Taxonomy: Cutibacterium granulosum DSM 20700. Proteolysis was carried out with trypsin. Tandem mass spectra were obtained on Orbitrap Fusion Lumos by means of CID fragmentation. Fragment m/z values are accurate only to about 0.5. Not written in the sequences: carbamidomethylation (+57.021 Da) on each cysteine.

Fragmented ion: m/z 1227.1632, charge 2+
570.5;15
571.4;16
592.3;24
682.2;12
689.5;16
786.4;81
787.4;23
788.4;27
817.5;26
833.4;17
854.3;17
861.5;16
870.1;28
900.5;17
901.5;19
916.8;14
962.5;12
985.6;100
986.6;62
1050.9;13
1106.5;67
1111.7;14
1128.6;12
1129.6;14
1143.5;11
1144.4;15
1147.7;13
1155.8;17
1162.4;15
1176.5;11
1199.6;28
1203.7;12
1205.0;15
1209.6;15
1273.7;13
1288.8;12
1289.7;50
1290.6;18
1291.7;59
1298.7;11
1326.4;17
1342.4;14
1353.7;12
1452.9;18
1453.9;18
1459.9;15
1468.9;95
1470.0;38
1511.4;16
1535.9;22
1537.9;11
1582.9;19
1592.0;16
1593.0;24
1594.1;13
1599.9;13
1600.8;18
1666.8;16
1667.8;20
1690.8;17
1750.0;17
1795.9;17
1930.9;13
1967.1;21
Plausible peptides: {"IEITSPGRFPGVVDTNNPLAISR": "90%"}
Mods: none; Calculated monoisotopic mass: 2452.3074 Da; Precursor mass error: +1.8 ppm; Cleavages seen: 7 of 22; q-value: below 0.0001
Peaks accounted for: {"y9": 985.6, "y11": 1199.6, "y12": 1298.7, "y14": 1452.9, "y15": 1599.9, "y21^2+": 1106.5, "b11": 1155.8, "b13": 1353.7, "b14": 1468.9, "y15-NH3": 1582.9, "b16-NH3": 1666.8, "y9 isotope": 986.6, "y14 isotope": 1453.9, "b14 isotope": 1470.0, "b16-NH3 isotope": 1667.8}